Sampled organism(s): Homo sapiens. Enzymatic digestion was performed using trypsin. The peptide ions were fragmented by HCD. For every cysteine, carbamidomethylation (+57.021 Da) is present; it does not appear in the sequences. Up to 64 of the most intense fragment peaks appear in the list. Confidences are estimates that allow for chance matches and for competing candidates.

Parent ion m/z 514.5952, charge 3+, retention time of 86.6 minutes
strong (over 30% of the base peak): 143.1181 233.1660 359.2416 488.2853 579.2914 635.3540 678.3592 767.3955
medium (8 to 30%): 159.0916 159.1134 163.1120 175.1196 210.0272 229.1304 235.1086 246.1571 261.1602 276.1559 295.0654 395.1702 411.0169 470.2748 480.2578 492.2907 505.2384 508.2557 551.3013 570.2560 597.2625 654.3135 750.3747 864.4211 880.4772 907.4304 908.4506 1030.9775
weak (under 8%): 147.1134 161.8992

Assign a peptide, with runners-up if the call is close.
GEAHLAVNDFELAR [high, 99%]

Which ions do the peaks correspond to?
175.12,y1
246.16,y2
359.24,y3
488.29,y4
635.35,y5
750.37,y6
864.42,y7
395.17,b4
508.26,b5
579.29,b6
678.36,b7
907.43,b9
229.13,y2-NH3
470.27,y4-H2O
480.26,a5

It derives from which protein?
Peptidyl-prolyl cis-trans isomerase FKBP4 (FKBP4, Q02790), residues 360 to 373.

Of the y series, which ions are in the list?
y1, y2, y3, y4, y5, y6 and y7.

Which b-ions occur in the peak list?
b4, b5, b6, b7 and b9.

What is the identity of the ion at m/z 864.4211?
Identity of m/z 864.4211: y7 - the last 7 residues (NDFELAR), charge 1+.